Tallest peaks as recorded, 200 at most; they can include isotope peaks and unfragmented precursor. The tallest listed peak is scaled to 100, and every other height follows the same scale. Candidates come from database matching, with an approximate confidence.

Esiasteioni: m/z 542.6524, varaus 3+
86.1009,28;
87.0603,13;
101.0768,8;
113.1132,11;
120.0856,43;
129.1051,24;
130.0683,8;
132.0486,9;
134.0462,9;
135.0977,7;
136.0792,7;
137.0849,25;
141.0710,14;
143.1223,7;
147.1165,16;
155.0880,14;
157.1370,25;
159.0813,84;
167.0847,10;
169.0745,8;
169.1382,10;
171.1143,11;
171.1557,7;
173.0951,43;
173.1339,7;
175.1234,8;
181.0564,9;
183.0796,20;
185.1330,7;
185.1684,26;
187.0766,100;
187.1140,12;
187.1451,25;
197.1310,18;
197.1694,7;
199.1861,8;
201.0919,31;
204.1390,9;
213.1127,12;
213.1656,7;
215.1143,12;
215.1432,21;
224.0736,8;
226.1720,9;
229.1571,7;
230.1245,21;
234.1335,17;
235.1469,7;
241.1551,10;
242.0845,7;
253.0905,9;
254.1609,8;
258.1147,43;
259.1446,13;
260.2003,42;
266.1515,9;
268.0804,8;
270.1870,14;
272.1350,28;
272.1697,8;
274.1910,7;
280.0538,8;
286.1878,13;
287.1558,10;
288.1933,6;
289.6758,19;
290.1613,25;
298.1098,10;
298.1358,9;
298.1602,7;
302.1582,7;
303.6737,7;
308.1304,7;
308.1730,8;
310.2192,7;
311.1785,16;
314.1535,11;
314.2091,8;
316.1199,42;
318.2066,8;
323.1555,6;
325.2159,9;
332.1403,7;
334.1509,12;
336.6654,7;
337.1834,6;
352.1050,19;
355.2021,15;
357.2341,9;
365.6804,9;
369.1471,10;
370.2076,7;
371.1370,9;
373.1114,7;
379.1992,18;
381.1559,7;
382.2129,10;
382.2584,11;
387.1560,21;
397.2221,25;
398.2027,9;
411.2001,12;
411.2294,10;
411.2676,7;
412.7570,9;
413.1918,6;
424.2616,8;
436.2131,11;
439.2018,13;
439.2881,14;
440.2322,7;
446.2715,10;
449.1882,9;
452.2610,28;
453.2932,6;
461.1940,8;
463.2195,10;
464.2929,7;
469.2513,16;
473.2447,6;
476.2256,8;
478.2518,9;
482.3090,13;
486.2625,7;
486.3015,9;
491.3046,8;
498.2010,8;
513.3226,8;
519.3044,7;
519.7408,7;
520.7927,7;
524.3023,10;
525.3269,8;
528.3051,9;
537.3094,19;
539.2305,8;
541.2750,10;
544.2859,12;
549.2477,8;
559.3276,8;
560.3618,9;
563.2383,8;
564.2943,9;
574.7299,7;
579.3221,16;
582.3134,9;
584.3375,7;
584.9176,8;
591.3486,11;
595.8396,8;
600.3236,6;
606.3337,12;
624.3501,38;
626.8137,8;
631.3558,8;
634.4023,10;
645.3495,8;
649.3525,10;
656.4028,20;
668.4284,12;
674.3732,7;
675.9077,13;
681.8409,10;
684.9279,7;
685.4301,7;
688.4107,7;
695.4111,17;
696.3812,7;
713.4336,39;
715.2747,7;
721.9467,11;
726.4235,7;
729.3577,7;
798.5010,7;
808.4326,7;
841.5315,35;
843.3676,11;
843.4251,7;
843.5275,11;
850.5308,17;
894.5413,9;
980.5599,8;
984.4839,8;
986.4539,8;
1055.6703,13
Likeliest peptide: ADAEALTIKGPLGELK
Confidence: 99%
Mods: none; Calculated monoisotopic mass: 1624.9036 Da; Backbone bonds with an ion: 10 of 15; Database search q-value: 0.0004
Peak annotations: 147.1165 is y1, 260.2003 is y2, 446.2715 is y4, 656.4028 is y6, 713.4336 is y7, 841.5315 is y8, 1055.6703 is y10, 684.9279 is y13 2+, 187.0766 is b2, 258.1147 is b3, 387.1560 is b4, 129.1051 is y1-H2O, 695.4111 is y7-H2O, 412.7570 is y8-NH3 2+, 675.9077 is y13-H2O 2+, 369.1471 is b4-H2O, 159.0813 is a2, 272.1350 is int AEA, 286.1878 is int ALT, 298.1098 is int DAE-H2O, 316.1199 is int DAE, 397.2221 is int PLGE, 86.1009 is imm L/I, 685.4301 is y13 2+ iso1

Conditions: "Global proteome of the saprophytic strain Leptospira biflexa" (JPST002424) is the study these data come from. The digesting enzyme was trypsin. Spectra from Q Exactive.